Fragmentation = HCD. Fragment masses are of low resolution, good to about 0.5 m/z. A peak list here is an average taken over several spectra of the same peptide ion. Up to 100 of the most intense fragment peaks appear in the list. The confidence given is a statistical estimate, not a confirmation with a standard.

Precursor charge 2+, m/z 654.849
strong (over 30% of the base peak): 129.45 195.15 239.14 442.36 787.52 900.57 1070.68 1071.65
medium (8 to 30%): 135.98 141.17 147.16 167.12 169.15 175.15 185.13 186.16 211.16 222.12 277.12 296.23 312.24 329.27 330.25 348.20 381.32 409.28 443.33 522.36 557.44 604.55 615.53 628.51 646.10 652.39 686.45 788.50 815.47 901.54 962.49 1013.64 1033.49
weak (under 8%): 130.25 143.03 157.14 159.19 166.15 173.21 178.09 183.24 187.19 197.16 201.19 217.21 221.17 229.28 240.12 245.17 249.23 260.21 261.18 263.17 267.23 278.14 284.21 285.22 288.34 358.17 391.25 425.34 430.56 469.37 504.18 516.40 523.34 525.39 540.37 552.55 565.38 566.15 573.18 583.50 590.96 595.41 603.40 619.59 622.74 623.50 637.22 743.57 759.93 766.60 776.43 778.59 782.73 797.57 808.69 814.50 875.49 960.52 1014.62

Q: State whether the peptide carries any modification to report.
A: None to report.

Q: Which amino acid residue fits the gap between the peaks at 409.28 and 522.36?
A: That is a gap of 113.08, so it matches leucine or isoleucine (L/I) (residue mass 113.08).

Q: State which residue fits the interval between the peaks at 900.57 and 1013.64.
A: They sit 113.07 apart, and that matches leucine or isoleucine (L/I) (residue mass 113.08).

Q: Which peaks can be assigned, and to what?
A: y10 (1070.68); b2 (239.14); y4 (442.36); y8 (900.57); y7 (787.52); y10 iso1 (1071.65); b3 (296.23); y11²⁺ (604.55); b4 (409.28); y9 (1013.64); y1 (175.15); y3 (329.27); b9-H2O (962.49); y8 iso1 (901.54); y6 (686.45); y4 iso1 (443.33); a4 (381.32); y3-NH3 or b6²⁺ (312.24); y5 (557.44); b5 (522.36); a2 (211.16); y7 iso1 (788.50); p-H2O²⁺ (646.10); y5-NH3 (540.37); b2-H2O (221.17); y1-H2O (157.14); y9 iso1 (1014.62); b6 (623.50); b4-H2O (391.25); y4-NH3 (425.34)

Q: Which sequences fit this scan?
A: THGLLTEDLPGR, probability 0.99

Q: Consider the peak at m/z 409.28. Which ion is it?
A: m/z 409.28 is b4: the first 4 residues (THGL), charge 1+.

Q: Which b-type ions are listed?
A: b2, b3, b4, b5 and b6.

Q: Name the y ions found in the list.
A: y1, y3, y4, y5, y6, y7, y8, y9, y10 and y11.